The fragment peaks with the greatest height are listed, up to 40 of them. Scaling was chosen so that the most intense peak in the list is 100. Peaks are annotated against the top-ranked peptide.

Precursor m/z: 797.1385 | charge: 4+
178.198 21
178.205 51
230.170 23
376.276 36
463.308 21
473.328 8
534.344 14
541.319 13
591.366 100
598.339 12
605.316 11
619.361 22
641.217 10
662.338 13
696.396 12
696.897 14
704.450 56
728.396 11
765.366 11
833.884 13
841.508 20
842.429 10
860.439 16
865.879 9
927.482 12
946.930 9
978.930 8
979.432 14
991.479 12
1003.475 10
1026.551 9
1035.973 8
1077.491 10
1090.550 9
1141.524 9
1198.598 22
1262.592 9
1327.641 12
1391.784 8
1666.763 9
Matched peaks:
y1 +K[TMT6plex]: 376.276
y2 +S: 463.308
y3 +A: 534.344
y4 +G: 591.366
y5 +L: 704.450
y6 +H: 841.508
y11^2: 728.396
b3 +[TMT6plex]-M[Oxidation]EV: 605.316
b4 +G: 662.338
b6 +PT: 860.439
b7 +M: 991.479
b8 +V: 1090.550
b10 +GD: 1262.592
b14^2: 865.879
b16^2 +PE: 978.930
y11-64: 1391.784
y11-64^2: 696.396
b3-64: 541.319
b4-64: 598.339
b6-18: 842.429
b7-64: 927.482
b8-64: 1026.551
b10-64: 1198.598
b11-64: 1327.641
b14-64: 1666.763
tag ion: 230.170
y11-64^2 13C: 696.897
b16^2 13C: 979.432
Proposed peptide: [TMT6plex]-M[Oxidation]EVGPTMVGDEHSDPELM[Oxidation]QHLGASK[TMT6plex] (99%)
Mods: a TMT 6/10/11-plex tag on the N-terminus, oxidation on M1, oxidation on M18 and a TMT 6/10/11-plex tag on K25
Molecular formula: C128[13C]8H219N33[15N]2O46S3
Intensity explained: 74%
Bond coverage: 14 of 24
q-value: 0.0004
Source protein: GTP cyclohydrolase 1 feedback regulatory protein (Gchfr, P99025)
Position in protein: 12-36
Measured neutral mass: 3184.525 Da
Residues the ladder does not order: M1-V3, P5-T6, G9-D10, E11-D14, P15-E16, L17-Q19

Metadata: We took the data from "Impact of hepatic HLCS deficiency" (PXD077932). Species of origin: Mus musculus. Recorded for this sample: run type: fraction series; material: liver; genotype: Hlcs floxed; time: 24 h fasted; tmt mix: eGFP-injected control and iCre-injected Hlcs liver knockout; fraction: 19. The proteins had been digested by trypsin. Tandem mass spectra were obtained on Orbitrap Fusion Lumos by means of HCD fragmentation.